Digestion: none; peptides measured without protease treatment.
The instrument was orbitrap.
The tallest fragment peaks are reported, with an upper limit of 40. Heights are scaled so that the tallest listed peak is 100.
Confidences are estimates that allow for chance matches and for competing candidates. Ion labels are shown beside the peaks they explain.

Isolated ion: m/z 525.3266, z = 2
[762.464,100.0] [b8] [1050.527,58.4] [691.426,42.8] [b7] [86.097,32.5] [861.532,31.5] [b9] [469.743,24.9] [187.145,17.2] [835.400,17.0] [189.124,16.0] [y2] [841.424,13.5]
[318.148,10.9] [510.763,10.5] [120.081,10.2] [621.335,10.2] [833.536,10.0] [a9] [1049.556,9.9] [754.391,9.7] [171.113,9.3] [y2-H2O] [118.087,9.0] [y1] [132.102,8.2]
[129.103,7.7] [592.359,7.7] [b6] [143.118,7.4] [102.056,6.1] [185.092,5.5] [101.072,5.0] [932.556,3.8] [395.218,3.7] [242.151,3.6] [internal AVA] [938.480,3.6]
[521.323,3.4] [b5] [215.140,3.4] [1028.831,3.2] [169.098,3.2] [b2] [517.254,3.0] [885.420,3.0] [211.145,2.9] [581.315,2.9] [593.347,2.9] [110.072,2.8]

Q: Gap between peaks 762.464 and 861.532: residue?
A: The spacing comes out at 99.068. That corresponds to valine (V), residue mass 99.068.

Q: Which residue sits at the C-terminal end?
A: Residue: valine (V).

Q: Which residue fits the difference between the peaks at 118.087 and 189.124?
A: Difference 71.037, in line with alanine (A) (residue mass 71.037).

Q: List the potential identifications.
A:
- APRPVAVAVAV: 0.99

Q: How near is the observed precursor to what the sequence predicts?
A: The expected m/z is 525.3269, making the error -0.6 ppm.

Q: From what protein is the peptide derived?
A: Cyclin-dependent kinase inhibitor 1C (CDKN1C, P49918), residues 105 to 115.

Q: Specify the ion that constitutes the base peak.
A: m/z 762.464 is due to b8, that is, the first 8 residues (APRPVAVA), charge 1+.